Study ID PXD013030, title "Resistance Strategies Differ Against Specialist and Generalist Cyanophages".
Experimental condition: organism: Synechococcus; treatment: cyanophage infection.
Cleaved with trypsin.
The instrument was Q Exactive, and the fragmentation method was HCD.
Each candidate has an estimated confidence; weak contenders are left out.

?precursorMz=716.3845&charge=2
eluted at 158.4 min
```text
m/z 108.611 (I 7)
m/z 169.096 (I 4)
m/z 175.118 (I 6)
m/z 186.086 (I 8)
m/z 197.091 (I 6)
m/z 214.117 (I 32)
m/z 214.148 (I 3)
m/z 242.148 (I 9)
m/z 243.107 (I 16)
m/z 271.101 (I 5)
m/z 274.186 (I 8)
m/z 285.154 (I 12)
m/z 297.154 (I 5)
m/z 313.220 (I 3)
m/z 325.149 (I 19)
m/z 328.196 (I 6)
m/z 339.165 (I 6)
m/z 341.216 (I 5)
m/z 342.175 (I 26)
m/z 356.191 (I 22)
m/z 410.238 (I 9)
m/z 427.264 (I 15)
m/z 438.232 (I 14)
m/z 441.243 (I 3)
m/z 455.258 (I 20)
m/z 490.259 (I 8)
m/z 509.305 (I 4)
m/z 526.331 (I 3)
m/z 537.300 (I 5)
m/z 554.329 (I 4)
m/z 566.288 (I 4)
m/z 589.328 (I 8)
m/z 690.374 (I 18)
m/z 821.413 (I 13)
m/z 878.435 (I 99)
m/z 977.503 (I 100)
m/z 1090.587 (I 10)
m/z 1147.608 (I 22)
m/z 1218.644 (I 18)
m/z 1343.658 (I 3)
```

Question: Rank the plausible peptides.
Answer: VNAGIVGMTVSEVR [98%]

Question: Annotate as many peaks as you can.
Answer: 175.118 is y1 +R; 274.186 is y2 +V; 490.259 is y4 +SE; 589.328 is y5 +V; 690.374 is y6 +T; 821.413 is y7 +M; 878.435 is y8 +G; 977.503 is y9 +V; 1090.587 is y10 +I; 1147.608 is y11 +G; 1218.644 is y12 +A; 214.117 is b2 +VN; 285.154 is b3 +A; 342.175 is b4 +G; 455.258 is b5 +I; 554.329 is b6 +V; 197.091 is b2-NH3; 325.149 is b4-NH3; 438.232 is b5-NH3; 537.300 is b6-NH3; 427.264 is a5; 526.331 is a6; 186.086 is internal-NA; 242.148 is internal-AGI; 243.107 is internal-NAG; 341.216 is internal-AGIV; 356.191 is internal-NAGI

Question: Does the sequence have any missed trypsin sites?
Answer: Missed cleavages: none.

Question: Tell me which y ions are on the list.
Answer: y1, y2, y4, y5, y6, y7, y8, y9, y10, y11 and y12.

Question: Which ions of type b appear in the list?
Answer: b2, b3, b4, b5 and b6.